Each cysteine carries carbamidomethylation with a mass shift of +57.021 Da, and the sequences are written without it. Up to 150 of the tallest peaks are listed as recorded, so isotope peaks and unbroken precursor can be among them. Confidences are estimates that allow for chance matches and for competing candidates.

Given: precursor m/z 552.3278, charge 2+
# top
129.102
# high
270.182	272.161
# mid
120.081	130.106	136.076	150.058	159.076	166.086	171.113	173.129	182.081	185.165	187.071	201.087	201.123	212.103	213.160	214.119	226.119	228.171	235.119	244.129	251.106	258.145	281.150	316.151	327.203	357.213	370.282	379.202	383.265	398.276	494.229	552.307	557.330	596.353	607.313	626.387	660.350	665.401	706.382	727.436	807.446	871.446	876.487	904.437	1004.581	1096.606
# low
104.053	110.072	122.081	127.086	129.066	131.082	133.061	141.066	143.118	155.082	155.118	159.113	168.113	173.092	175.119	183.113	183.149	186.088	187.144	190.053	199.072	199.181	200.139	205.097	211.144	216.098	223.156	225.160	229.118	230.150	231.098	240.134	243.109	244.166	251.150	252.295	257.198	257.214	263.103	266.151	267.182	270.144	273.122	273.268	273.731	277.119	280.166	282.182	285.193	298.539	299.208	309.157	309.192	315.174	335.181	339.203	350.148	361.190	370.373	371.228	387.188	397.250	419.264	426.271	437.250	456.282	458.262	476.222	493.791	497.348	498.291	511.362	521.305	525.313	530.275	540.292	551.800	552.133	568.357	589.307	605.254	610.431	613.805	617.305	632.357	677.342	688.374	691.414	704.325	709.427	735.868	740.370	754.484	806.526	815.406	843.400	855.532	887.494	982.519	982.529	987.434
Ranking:
1. VKGIVIDKTM: 99%
Chemical formula: C49H90N12O14S
Mass error: -0.9 ppm
Explained intensity: 16%
Bond coverage: 9 of 9
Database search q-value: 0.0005
Protein match: T-complex protein 1 subunit epsilon (cct-5, P47209)
Organism: Caenorhabditis elegans
Order taken from the database: none
Matched peaks: y1 at 150.058; y2 at 251.106; y3 at 379.202; y4 at 494.229; y5 at 607.313; y6 at 706.382; y8 at 876.487; y9 at 1004.581; b2 at 228.171; b3 at 285.193; b4 at 398.276; b5 at 497.348; b6 at 610.431; y3-18 at 361.190; y4-18 at 476.222; y5-18 at 589.307; y6-18 at 688.374; y9-18^2 at 493.791; b2-17 at 211.144; b3-18 at 267.182; a3 at 257.198; a4 at 370.282; M immonium at 104.053

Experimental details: Source organism: Caenorhabditis elegans. Sample details: strain: syp-4::ha(ie29); gfp::cosa-1(meIs8); genotype: HA-tagged SYP-4, GFP-tagged COSA-1; material: meiotic nuclei from germline; time: young adult (48 hours after L1); medium: peptone-enriched nematode growth medium with E. coli OP50; treatment: bait: anti-HA antibody (SYP-4::HA); extract: anti-HA immunoprecipitation, in-gel digestion. The proteins were cleaved with chymotrypsin.